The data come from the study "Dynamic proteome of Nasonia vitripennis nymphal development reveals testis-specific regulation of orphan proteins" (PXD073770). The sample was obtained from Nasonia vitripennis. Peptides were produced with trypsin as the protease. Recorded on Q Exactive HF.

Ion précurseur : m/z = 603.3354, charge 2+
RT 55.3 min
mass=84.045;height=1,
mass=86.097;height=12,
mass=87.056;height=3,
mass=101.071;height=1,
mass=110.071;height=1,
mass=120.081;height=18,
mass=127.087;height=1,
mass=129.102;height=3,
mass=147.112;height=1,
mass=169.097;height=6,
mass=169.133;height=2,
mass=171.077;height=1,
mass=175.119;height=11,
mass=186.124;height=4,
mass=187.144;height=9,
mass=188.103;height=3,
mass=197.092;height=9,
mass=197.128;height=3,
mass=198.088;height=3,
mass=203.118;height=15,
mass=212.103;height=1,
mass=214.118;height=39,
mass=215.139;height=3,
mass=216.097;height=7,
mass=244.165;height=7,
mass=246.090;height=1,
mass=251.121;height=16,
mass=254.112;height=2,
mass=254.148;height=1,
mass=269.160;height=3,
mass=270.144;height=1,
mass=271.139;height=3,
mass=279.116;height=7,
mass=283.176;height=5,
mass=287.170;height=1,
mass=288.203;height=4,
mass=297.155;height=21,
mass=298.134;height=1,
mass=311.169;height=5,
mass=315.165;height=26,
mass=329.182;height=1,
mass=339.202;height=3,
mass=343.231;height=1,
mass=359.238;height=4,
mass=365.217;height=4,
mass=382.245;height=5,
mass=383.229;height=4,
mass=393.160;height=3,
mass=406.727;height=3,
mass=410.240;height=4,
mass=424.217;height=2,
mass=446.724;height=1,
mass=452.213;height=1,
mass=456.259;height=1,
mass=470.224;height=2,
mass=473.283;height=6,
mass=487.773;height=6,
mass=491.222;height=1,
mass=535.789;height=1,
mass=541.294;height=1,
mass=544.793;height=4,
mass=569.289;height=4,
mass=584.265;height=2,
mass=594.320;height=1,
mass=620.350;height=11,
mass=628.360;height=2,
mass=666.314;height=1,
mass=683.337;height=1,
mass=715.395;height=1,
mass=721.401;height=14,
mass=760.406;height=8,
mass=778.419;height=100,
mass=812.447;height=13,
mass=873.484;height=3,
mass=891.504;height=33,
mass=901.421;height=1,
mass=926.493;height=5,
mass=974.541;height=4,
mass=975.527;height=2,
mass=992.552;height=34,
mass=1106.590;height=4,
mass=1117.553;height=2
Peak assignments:
- 175.119: y1 +R
- 288.203: y2 +I
- 359.238: y3 +A
- 473.283: y4 +N
- 620.350: y5 +F
- 721.401: y6 +T
- 778.419: y7 +G
- 891.504: y8 +L
- 992.552: y9 +T
- 1106.590: y10 +N
- 214.118: b2 +VN
- 315.165: b3 +T
- 456.259: y4-NH3
- 760.406: y7-H2O
- 873.484: y8-H2O
- 974.541: y9-H2O
- 975.527: y9-NH3
- 487.773: y9-H2O 2+
- 544.793: y10-H2O 2+
- 197.092: b2-NH3
- 297.155: b3-H2O
- 410.240: b4-H2O
- 569.289: b6-NH3
- 186.124: a2
- 287.170: a3
- 187.144: int. TL-CO
- 188.103: int. NT-CO
- 197.128: int. TL-H2O
- 198.088: int. NT-H2O
- 215.139: int. TL
- 216.097: int. NT
- 311.169: int. NTL-H2O
- 329.182: int. NTL
- 86.097: L/I immonium
- 87.056: N immonium
- 120.081: F immonium
Putative peptide: VNTLGTFNAIR
Confidence in the match: 99%
Modifications: none | Formula: C53H88N16O16 | Monoisotopic mass: 1204.6564 Da | Precursor error: -0.1 ppm | Bond coverage: 10 of 10 | Protein: 3-hydroxyacyl-CoA dehydrogenase type-2 (100114736, A0A7M7G9I7) | Protein's organism: Nasonia vitripennis | Residues the ladder does not order: none
Probable co-eluting peptide: FMNPSGLDVPK (2+, m/z 602.81): y1 147.112, y2 244.165, b2 279.116, y3 343.231, b3 393.160, y7 715.395, y8 812.447, y9 926.493